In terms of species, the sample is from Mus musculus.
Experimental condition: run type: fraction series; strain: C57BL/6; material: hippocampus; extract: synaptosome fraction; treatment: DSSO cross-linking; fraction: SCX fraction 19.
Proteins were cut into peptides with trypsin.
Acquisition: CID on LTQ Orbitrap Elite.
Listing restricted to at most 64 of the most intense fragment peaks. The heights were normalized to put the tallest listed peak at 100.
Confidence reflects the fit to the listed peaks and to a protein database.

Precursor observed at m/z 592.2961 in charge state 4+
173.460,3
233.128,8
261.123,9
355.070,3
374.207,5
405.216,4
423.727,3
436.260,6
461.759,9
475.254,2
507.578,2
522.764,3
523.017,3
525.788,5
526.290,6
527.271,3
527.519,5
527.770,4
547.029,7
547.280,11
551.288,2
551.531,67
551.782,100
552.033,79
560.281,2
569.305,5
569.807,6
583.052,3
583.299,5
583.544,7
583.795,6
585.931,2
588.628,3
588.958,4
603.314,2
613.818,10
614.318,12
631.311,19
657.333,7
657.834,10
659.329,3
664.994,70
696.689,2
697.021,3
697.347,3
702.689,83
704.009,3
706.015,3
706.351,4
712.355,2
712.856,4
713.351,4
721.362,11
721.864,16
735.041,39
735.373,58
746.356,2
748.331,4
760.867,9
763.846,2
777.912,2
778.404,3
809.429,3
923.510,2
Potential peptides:
  YPITQSRPGC[Carbamidomethyl]YGDRSSLPGVR: 90%
Modified residues: carbamidomethylation on C10 | Calculated mass: 2365.1597 Da | Intensity explained: 74% | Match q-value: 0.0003 | Source protein: Neurocan core protein (Ncan, P55066) | Protein positions: 217-237 | Organism: Mus musculus
Peak annotations:
y8^2 436.260
y14^2 760.867
y14^3 507.578
y16^3 588.628
y17^3 631.311
y18^3 664.994
y19^3 702.689
y19^4 527.271
y20^3 735.041
y20^4 551.531
b2 261.123
b3 374.207
b4 475.254
b5 603.314
b7^2 423.727
b13^2 748.331
a2 233.128
y19^4 isotope 527.519
y19^4 2nd isotope 527.770
y20^4 isotope 551.782
y20^4 2nd isotope 552.033
y16^3 isotope 588.958
y20^3 isotope 735.373